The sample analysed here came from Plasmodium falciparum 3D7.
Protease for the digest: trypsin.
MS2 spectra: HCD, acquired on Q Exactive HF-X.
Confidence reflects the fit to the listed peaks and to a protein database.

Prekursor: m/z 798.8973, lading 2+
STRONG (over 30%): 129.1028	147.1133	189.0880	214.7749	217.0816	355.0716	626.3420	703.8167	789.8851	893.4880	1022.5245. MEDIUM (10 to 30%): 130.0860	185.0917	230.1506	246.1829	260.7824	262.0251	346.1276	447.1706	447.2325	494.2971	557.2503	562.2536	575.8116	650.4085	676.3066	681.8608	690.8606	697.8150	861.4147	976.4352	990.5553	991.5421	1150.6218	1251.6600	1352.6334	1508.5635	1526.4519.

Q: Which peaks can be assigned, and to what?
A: 129.1028 y_1-H2O, 130.0860 y_1-NH3, 147.1133 y_1, 189.0880 a_2, 217.0816 b_2, 230.1506 TK internal, 246.1829 y_2, 346.1276 b_3, 447.1706 b_4, 494.2971 y_4, 557.2503 b_5-H2O, 575.8116 y_9++, 626.3420 y_10++, 650.4085 y_5, 676.3066 b_11++, 681.8608 y_11-H2O++, 690.8606 y_11++, 789.8851 precursor-H2O++, 893.4880 y_7, 1022.5245 y_8, 1150.6218 y_9, 1251.6600 y_10

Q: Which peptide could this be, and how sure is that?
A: SEETKENERFTVK [near certain, 99%]

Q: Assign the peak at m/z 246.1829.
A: The ion y_2 gives the peak at m/z 246.1829; it corresponds to the last 2 residues (VK), charge 1+.

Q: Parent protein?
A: Complement C3 (C3, Q2UVX4, Bos taurus), residues 1320 to 1332.

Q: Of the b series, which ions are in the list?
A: b2, b3, b4 and b11.

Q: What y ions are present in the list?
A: y1, y2, y4, y5, y7, y8, y9, y10 and y11.